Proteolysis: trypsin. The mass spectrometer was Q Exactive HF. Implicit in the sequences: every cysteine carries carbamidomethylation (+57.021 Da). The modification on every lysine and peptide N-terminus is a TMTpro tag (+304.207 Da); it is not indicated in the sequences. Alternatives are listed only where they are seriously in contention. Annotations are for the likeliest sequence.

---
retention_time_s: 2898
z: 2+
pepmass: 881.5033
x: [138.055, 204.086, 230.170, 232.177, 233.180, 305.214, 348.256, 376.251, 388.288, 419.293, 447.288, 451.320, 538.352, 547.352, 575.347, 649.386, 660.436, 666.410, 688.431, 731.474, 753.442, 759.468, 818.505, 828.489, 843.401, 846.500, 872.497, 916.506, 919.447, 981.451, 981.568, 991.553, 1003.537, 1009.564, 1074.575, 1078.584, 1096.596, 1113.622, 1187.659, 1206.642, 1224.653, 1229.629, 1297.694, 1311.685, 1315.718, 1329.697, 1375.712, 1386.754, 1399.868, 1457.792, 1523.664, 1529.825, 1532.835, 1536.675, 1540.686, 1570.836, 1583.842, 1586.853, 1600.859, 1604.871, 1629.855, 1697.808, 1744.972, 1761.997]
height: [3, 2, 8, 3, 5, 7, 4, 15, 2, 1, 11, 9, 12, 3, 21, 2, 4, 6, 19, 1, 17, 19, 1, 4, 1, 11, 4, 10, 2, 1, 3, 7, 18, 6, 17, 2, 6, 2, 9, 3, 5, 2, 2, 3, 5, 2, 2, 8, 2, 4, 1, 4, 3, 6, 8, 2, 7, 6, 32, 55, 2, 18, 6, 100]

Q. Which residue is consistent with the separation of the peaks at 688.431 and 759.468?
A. The spacing comes out at 71.037. That corresponds to alanine (A), residue mass 71.037.

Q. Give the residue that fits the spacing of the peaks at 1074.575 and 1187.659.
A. A residue mass of 113.084, that of leucine or isoleucine (L/I), matches the observed gap of 113.084.

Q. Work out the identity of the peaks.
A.
ion	m/z
y1	451.320
y2	538.352
y3	666.410
y4	753.442
y5	916.506
y6	1003.537
y7	1074.575
y8	1187.659
y9	1315.718
y10	1386.754
b1	376.251
b2	447.288
b3	575.347
b4	688.431
b5	759.468
b6	846.500
b7	1009.564
b8	1096.596
b9	1224.653
b10	1311.685
y3-17	649.386
b6-18	828.489
b7-18	991.553
b8-18	1078.584
b9-18	1206.642
a1	348.256
a2	419.293
a3	547.352
a4	660.436
a5	731.474
a6	818.505
a7	981.568
precursor-18^2	872.497
precursor	1761.997
intact tag	305.214

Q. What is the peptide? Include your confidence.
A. AAQLASYSQSK (prob. 99%)

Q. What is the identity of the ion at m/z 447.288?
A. m/z 447.288 is identified as b2, representing the first 2 residues (AA), charge 1+.

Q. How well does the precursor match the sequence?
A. Expected m/z 881.5032; deviation +0.1 ppm.